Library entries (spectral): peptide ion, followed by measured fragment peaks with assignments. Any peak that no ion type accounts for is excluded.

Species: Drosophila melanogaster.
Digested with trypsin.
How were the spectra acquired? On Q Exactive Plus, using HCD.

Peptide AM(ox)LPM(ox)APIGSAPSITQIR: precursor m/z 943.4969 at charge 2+
175.119 [9.1] y1
219.080 [27.1] b2
245.096 [25.0] internal PM(ox)
316.133 [38.2] internal PM(ox)A
332.164 [9.0] b3
429.218 [9.7] b4
517.309 [11.3] y4
526.270 [7.4] internal PM(ox)API
583.292 [13.6] b6-CH4SO
619.295 [8.8] a6
647.289 [26.0] b6
745.921 [17.0] y15-CH4SO++
777.919 [100.0] y15++
814.478 [37.8] y7
834.462 [26.3] y16++
885.515 [12.6] y8
911.501 [7.3] prec-CH4SO++
972.548 [10.2] y9
1029.568 [39.3] y10
1239.706 [97.7] y12
1310.744 [21.2] y13
1490.835 [8.4] y15-CH4SO
1554.833 [20.2] y15
Confidence: 99%

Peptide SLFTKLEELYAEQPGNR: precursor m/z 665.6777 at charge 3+
173.129 [41.9] a2
175.119 [8.9] y1
201.087 [8.0] internal AE
201.124 [17.7] b2
207.113 [6.9] internal YA-CO
222.122 [13.6] y4++
230.150 [3.8] internal TK
235.108 [5.7] internal YA
346.184 [8.7] y3
426.210 [9.4] y4-NH3
443.237 [100.0] y4
554.268 [10.2] y5-NH3
571.295 [28.2] y5
682.326 [4.7] y6-H2O
690.420 [8.0] b6
700.337 [41.7] y6
771.375 [46.2] y7
819.464 [7.0] b7
824.419 [4.0] y14++
897.953 [5.4] y15++
898.455 [7.0] y15++ 13C
930.496 [3.9] b8-H2O
934.437 [24.0] y8
948.504 [24.6] b8
1043.578 [5.5] b9-H2O
1061.589 [28.4] b9
1224.644 [6.0] b10
Confidence: 99%

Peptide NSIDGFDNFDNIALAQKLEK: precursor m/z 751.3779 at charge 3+
173.129 [19.1] internal SI-CO
174.088 [43.3] a2
184.072 [13.3] b2-H2O
201.124 [6.5] internal SI
202.082 [59.3] b2
230.077 [6.1] internal DN
258.145 [5.9] y2-H2O
276.156 [12.7] y2
297.156 [34.7] b3-H2O
298.140 [9.1] b3-NH3
315.167 [33.3] b3
320.124 [5.6] internal DGF
377.146 [5.7] internal FDN
389.239 [12.3] y3
430.194 [6.9] b4
517.335 [13.4] y4
645.394 [11.1] y5
695.390 [11.2] y12++
716.430 [31.1] y6
809.926 [29.2] y14++
829.514 [24.9] y7
883.459 [16.9] y15++
900.552 [61.1] y8
903.459 [5.6] y16-NH3++
911.969 [54.6] y16++
960.477 [14.9] y17-H2O++
969.484 [100.0] y17++
1013.634 [10.6] y9
1017.518 [6.2] y18-NH3++
1026.025 [31.1] y18++
1127.676 [18.1] y10
1242.707 [20.4] y11
1389.775 [8.8] y12
1503.817 [5.7] y13
Confidence: 99%

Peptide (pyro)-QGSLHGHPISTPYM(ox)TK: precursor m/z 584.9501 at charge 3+
129.103 [54.4] y1-H2O
136.076 [18.9] Y immonium
147.113 [18.3] y1
350.662 [15.7] b7++
399.189 [21.4] b8++
455.732 [25.3] b9++
478.243 [16.7] a5
490.240 [15.6] b10-H2O++
506.235 [19.4] b5
527.269 [33.3] y9++
540.767 [13.6] b11-H2O++
563.258 [21.5] b6
563.619 [42.5] prec-CH4SO+++
591.313 [14.5] y5-CH4SO
624.310 [22.1] y11++
655.312 [54.8] y5
672.322 [50.1] a7
700.316 [100.0] b7
756.363 [13.1] y6
779.395 [31.1] y7-CH4SO
843.392 [78.4] y7
1053.526 [13.3] y9
Confidence: 99%

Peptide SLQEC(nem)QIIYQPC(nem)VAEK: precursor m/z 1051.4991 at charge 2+
147.113 [7.1] y1
173.129 [16.7] a2
201.124 [12.3] b2
258.109 [19.3] internal QE
329.182 [14.1] b3
347.193 [17.2] y3
357.123 [7.0] internal C(nem)Q
425.185 [6.4] internal PC(nem)V
446.262 [6.6] y4
458.224 [11.2] b4
468.155 [5.5] internal QEC(nem)-H2O
470.206 [4.8] internal C(nem)QI
486.165 [13.3] internal QEC(nem)
496.223 [6.1] internal PC(nem)VA
614.225 [5.9] internal QEC(nem)Q
625.265 [7.9] internal PC(nem)VAE
686.283 [7.4] b5
771.371 [100.0] y6
796.326 [5.1] b6-H2O
814.338 [13.4] b6
881.419 [9.1] y7-H2O
882.404 [26.6] y7-NH3
899.429 [19.7] y7
909.413 [7.7] b7-H2O
927.423 [13.5] b7
942.435 [8.1] y14-H2O++
1040.507 [7.3] b8
1042.491 [6.0] prec-H2O++
1062.492 [55.9] y8
1175.577 [58.7] y9
1288.662 [24.4] y10
1416.720 [9.0] y11
1644.775 [15.6] y12
1773.823 [10.8] y13
Confidence: 99%